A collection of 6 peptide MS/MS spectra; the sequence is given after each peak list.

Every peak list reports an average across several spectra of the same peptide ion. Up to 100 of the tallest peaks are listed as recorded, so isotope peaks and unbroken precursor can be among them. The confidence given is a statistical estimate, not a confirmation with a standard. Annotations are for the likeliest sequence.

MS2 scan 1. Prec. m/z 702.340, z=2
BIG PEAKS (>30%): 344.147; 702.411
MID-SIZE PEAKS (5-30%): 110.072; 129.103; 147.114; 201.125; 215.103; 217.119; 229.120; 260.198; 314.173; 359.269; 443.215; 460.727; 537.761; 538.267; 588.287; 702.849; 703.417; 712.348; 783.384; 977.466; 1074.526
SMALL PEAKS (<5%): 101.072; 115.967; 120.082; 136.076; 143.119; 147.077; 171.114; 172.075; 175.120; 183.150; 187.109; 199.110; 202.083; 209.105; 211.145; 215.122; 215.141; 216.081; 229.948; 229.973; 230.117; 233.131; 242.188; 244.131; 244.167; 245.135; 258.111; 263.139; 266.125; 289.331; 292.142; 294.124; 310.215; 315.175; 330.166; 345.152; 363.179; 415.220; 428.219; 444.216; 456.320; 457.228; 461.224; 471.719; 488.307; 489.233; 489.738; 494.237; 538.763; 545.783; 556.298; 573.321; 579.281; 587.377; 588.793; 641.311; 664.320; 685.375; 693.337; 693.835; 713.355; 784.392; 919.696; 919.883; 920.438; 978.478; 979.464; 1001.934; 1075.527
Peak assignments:
110.072	imm. H
120.082	imm. F
175.120	y1+
201.125	a2+
229.120	b2+
266.125	internal GHA
292.142	internal PGH
330.166	b3+
363.179	internal PGHA
460.727	y8++
461.224	y8++ isotope
489.233	y9++
489.738	y9++ isotope
494.237	y4+
537.761	y10++
538.267	y10++ isotope
538.763	y10++ 2nd isotope
579.281	y11-H2O++
588.287	y11++
588.793	y11++ isotope
641.311	y5+
693.337	precursor-H2O++
693.835	precursor-H2O++ isotope
712.348	y6+
713.355	y6+ isotope
783.384	y7+
784.392	y7+ isotope
920.438	y8+
977.466	y9+
978.478	y9+ isotope
1074.526	y10+
1075.527	y10+ isotope
Peptide: LDTPGHAAFTSMR
Conf.: 99%
Share of listed intensity explained: 29%
Source protein: Translation initiation factor IF-2 (infB, P0A705)
Species: Escherichia coli
Stretches of unproven order: L1-D2, T10-M12

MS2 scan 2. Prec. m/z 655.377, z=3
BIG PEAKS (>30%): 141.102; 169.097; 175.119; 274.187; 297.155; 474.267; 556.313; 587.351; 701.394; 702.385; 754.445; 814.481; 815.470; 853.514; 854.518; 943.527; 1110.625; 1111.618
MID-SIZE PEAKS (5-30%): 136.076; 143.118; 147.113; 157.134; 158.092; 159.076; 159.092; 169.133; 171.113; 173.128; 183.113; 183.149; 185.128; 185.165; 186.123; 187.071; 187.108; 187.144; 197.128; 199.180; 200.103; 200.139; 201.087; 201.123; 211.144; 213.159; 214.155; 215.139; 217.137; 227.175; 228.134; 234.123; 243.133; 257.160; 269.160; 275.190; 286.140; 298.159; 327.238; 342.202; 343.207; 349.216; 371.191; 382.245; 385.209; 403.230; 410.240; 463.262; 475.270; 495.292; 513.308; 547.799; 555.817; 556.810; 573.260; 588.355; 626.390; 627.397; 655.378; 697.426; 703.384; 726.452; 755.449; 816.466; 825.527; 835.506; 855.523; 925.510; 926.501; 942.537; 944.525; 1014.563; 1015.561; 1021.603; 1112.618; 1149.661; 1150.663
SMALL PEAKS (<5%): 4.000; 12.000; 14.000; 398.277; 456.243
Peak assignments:
141.102	internal PA-CO
143.118	internal VA-CO
157.134	internal IA-CO
158.092	y1-NH3+
159.076	internal AD-CO
169.097	internal PA
169.133	internal VP-CO
171.113	internal VA
175.119	y1+
185.128	internal IA
187.071	internal AD
197.128	internal VP
200.103	internal AQ
201.087	internal AE
211.144	b2-NH3+
228.134	internal AGV
274.187	y2+
275.190	y2+ isotope
286.140	internal VAD
297.155	internal PAQ
298.159	internal PAQ isotope
327.238	b3+
342.202	internal IN(deam)I
349.216	b7++
371.191	internal ADIA
385.209	internal VVAD
398.277	b4+
403.230	y3+
410.240	internal PAQI
463.262	y8-H2O++
474.267	y4+
475.270	y4+ isotope
495.292	b5-H2O+
513.308	b5+
547.799	y10-NH3++
556.313	y10++
556.810	y10++ isotope
587.351	y5+
588.355	y5+ isotope
626.390	b6+
627.397	b6+ isotope
655.378	precursor+++
697.426	b7+
702.385	y6+
703.384	y6+ isotope
726.452	a8+
754.445	b8+
755.449	b8+ isotope
815.470	y7+
816.466	y7+ isotope
825.527	a9+
835.506	b9-H2O+
853.514	b9+
854.518	b9+ isotope
855.523	b9+ 2nd isotope
925.510	y8-H2O+
926.501	y8-NH3+
943.527	y8+
944.525	y8+ isotope
1014.563	y9+
1015.561	y9+ isotope
1021.603	b11+
1111.618	y10+
1112.618	y10+ isotope
1149.661	b12+
1150.663	b12+ isotope
Peptide: KVVADIAGVPAQIN(deam)IAEVR
Conf.: 99%
Share of listed intensity explained: 74%
Source protein: Small ribosomal subunit protein uS3 (rpsC, P0A7V3)
Species: Escherichia coli
Stretches of unproven order: K1-V3

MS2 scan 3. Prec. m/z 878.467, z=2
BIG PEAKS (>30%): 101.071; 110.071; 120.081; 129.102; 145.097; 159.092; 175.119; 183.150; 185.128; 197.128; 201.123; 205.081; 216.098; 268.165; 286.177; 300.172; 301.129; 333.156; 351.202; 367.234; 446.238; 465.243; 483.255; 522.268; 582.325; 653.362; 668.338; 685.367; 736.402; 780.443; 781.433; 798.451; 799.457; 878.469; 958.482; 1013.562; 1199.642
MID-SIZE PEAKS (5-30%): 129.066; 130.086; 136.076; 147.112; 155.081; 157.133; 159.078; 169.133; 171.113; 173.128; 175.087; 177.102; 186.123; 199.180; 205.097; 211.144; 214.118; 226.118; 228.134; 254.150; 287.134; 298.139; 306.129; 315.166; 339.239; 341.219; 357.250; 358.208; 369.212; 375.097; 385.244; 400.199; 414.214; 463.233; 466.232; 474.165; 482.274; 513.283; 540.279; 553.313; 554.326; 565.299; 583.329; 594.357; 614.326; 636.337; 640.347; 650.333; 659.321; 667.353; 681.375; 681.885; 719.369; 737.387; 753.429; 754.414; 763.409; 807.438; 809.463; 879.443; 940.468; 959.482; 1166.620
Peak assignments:
157.133	a2+
159.092	imm. W
185.128	b2+
205.081	y2+
268.165	b3-H2O+
286.177	b3+
287.134	internal ATN
306.129	y3+
315.166	internal TNV
357.250	a4+
367.234	b4-H2O+
369.212	internal PVAT
385.244	b4+
400.199	internal VWN
414.214	internal WNI
483.255	internal PVATN
513.283	internal VWNI
553.313	b5-H2O+
582.325	internal PVATNV
583.329	internal PVATNV isotope
667.353	b6-H2O+
668.338	b6-NH3+
685.367	b6+
780.443	b7-H2O+
781.433	b7-H2O+ isotope
798.451	b7+
799.457	b7+ isotope
878.469	precursor++
940.468	y10-H2O+
958.482	y10+
959.482	y10+ isotope
Peptide: LATVWNIPVATNVATAD
Conf.: 99%
Share of listed intensity explained: 38%
Source protein: Methylglyoxal synthase (mgsA, P0A731)
Species: Escherichia coli
Stretches of unproven order: L1-A2, W5-N6, P8-A14, A16-D17

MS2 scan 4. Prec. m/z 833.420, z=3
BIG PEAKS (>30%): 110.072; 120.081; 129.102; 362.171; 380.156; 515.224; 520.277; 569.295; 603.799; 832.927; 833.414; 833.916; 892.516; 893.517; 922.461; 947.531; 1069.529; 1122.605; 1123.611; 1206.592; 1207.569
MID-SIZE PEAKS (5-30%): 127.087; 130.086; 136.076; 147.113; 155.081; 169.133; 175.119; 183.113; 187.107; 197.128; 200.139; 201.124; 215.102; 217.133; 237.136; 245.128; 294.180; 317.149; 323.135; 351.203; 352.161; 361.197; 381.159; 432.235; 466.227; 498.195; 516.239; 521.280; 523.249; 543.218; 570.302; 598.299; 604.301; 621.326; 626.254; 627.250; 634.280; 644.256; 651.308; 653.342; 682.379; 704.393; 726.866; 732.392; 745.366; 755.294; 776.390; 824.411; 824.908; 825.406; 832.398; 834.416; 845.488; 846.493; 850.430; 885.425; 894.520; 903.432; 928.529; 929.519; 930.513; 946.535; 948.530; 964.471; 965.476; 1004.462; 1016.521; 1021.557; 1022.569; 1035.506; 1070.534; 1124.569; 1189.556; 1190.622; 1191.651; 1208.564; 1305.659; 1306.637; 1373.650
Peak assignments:
120.081	imm. F
129.102	y1-H2O+
130.086	y1-NH3+
147.113	y1+
294.180	y2+
520.277	y4+
521.280	y4+ isotope
621.326	y5+
776.390	y14++
833.414	precursor+++
850.430	y7+
929.519	b9-H2O+
930.513	b9-H2O+ isotope
947.531	b9+
948.530	b9+ isotope
1191.651	b11+
Peptide: KGFIAN(deam)TLTPFVGDAN(deam)TQTPEFK
Conf.: 90%
Share of listed intensity explained: 21%
Source protein: Formate dehydrogenase-O major subunit (fdoG, P32176)
Species: Escherichia coli
Stretches of unproven order: K1-T9, P10-F11, V12-N16, T17-Q18, P20-E21

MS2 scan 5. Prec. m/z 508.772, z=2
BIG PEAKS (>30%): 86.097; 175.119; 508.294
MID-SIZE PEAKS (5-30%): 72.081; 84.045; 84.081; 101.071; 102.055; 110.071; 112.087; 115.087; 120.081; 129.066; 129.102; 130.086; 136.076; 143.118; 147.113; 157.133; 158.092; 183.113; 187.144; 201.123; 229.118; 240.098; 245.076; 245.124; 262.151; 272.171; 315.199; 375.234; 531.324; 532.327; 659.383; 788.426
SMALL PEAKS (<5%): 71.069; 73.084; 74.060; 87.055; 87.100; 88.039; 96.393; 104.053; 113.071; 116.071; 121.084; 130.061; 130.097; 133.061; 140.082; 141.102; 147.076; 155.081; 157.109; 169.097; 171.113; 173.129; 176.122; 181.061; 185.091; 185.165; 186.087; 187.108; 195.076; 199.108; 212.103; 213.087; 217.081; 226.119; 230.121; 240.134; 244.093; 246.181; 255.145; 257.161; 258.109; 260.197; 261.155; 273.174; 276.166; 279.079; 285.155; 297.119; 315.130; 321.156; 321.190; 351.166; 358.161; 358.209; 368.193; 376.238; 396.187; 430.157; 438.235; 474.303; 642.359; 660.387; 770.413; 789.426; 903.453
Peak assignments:
72.081	imm. V
73.084	imm. V isotope
84.045	imm. E-H2O
86.097	imm. L/I
87.100	imm. L/I isotope
88.039	imm. D
101.071	imm. Q
102.055	imm. E
112.087	imm. R-NH3
157.109	y1-H2O+
158.092	y1-NH3+
175.119	y1+
176.122	y1+ isotope
186.087	internal QG
201.123	a2+
217.081	internal DE-CO
229.118	b2+
230.121	b2+ isotope
240.098	internal EQ-H2O
245.076	internal DE
245.124	y2-NH3+
257.161	y5-H2O++
258.109	internal EQ
262.151	y2+
285.155	internal QGV
297.119	internal EQG-H2O
315.130	internal EQG
321.190	y6-H2O++
358.161	b3+
358.209	y3-NH3+
375.234	y3+
376.238	y3+ isotope
430.157	internal DEQG
474.303	y4+
531.324	y5+
532.327	y5+ isotope
642.359	y6-NH3+
659.383	y6+
660.387	y6+ isotope
770.413	y7-H2O+
788.426	y7+
789.426	y7+ isotope
903.453	y8+
Peptide: LDEQGVISR
Conf.: 99%
Share of listed intensity explained: 57%
Stretches of unproven order: none

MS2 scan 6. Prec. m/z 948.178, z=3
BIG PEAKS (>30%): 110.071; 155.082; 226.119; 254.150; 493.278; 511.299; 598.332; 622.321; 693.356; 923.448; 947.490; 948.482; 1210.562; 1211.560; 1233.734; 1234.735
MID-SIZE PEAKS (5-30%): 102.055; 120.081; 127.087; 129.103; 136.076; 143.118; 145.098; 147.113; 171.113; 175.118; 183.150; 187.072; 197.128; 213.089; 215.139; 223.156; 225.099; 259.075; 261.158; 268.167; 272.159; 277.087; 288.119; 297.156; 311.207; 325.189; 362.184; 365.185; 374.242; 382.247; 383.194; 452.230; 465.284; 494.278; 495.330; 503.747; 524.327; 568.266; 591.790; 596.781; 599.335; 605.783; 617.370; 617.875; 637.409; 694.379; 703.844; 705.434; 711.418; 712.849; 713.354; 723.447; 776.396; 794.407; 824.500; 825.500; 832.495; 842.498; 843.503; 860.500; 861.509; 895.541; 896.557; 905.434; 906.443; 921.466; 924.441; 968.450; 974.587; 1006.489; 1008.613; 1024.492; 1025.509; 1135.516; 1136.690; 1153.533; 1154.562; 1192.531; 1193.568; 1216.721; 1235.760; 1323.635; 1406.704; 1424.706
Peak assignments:
102.055	imm. E
110.071	imm. H
129.103	y1-H2O+
147.113	y1+
215.139	a2+
226.119	internal PGA
254.150	internal GIT-H2O
268.167	internal LPG
272.159	internal GIT
288.119	internal TEG
362.184	b3-H2O+
465.284	a4+
493.278	b4+
494.278	y4-H2O+
503.747	b9-H2O++
568.266	b10-H2O++
596.781	b11-H2O++
605.783	b11++
622.321	b5+
693.356	b6+
703.844	b13-H2O++
712.849	b13++
713.354	b13++ isotope
776.396	b7-H2O+
794.407	b7+
905.434	b8-H2O+
906.443	b8-H2O+ isotope
923.448	b8+
924.441	b8+ isotope
1006.489	b9-H2O+
1024.492	b9+
1025.509	b9+ isotope
1135.516	b10-H2O+
1153.533	b10+
1210.562	b11+
1211.560	b11+ isotope
1216.721	y12-H2O+
1323.635	b12+
1424.706	b13+
Peptide: LEHIEATETEGITALPGAIALLSHLN(deam)K
Conf.: 90%
Share of listed intensity explained: 46%
Source protein: Hexitol phosphatase A (hxpA, P77625)
Species: Escherichia coli
Stretches of unproven order: L1-I4, A14-N26

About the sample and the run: Organism of origin: Escherichia coli. MS2 fragmentation method: HCD.